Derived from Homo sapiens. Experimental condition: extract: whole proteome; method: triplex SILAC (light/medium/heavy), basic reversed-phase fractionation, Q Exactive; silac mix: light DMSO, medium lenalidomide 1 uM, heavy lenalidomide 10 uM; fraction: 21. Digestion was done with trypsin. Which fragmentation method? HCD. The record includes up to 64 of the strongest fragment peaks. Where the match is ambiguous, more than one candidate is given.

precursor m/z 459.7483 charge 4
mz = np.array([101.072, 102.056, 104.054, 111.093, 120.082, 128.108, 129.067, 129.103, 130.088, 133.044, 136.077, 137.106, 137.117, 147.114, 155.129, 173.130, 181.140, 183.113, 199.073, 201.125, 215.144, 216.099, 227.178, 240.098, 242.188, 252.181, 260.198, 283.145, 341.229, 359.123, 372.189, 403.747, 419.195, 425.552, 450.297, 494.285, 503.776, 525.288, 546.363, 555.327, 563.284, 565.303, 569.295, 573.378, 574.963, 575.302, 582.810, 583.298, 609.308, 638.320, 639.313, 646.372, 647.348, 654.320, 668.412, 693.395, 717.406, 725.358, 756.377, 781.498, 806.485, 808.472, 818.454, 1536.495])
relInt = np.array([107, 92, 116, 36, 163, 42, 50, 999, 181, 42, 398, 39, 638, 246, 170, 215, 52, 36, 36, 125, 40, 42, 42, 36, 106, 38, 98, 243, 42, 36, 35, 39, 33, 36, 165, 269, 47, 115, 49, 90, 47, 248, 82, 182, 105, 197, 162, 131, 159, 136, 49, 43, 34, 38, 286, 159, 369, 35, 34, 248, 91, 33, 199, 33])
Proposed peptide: IKQSSQDNELKSSMLK
Reliability: 99%
Elemental formula: C76H134N22O28S
Theoretical neutral mass: 1834.9459 Da
Precursor error: +9.9 ppm
Backbone bonds with an ion: 9 of 15
Protein match: Peptidyl-prolyl cis-trans isomerase G (PPIG, Q13427)
Precursor neutral mass: 1834.964 Da
Residues the ladder does not order: Q3-Q6, N8-E9, S12-M14
Matched peaks: {"y1-H2O": 129.103, "y5": 565.303, "y1": 147.114, "y15³⁺ 13C": 575.302, "y1-NH3": 130.088, "y10²⁺": 582.810, "y6": 693.395, "y11-NH3²⁺": 638.320, "imm. M": 104.054, "y9²⁺": 525.288, "imm. Q": 101.072, "b2": 242.188, "y15³⁺": 574.963, "y2": 260.198, "imm. E": 102.056, "y7": 806.485, "b10-H2O²⁺": 563.284, "y7²⁺": 403.747, "int(DNE)": 359.123, "y13-NH3²⁺": 725.358, "int(SSML)": 419.195}